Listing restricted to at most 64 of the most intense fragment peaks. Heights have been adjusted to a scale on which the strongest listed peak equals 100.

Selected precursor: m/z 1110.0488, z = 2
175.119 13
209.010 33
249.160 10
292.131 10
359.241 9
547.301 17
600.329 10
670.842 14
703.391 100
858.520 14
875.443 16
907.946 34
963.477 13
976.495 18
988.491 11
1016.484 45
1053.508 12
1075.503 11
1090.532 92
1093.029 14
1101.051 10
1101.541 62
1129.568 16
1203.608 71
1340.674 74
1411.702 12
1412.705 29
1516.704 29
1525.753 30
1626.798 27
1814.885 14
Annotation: 175.119: y1 | 359.241: y3 | 547.301: y5 | 703.391: y7 | 875.443: y9 | 976.495: y10 | 1090.532: y11 | 1203.608: y12 | 1340.674: y13 | 670.842: y13^2 | 1411.702: y14 | 1525.753: y15 | 1626.798: y16 | 1814.885: y18 | 907.946: y18^2 | 1053.508: y20^2 | 1016.484: b9 | 1129.568: b10 | 1516.704: b14 | 249.160: a2 | 988.491: a9 | 1101.051: parent-H2O^2 | 1101.541: parent-NH3^2 | 292.131: int YQ
Peptide: IYQSTTNAHINTGDGVGMAIR
ID confidence: 50%
Could also be: IYQSTTNAHINTGDGVGMALR (prob. 50%)
I/L variants: identical fragment masses.

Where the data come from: Protease used: trypsin. The mass spectrometer used was Q Exactive, with HCD as the fragmentation method.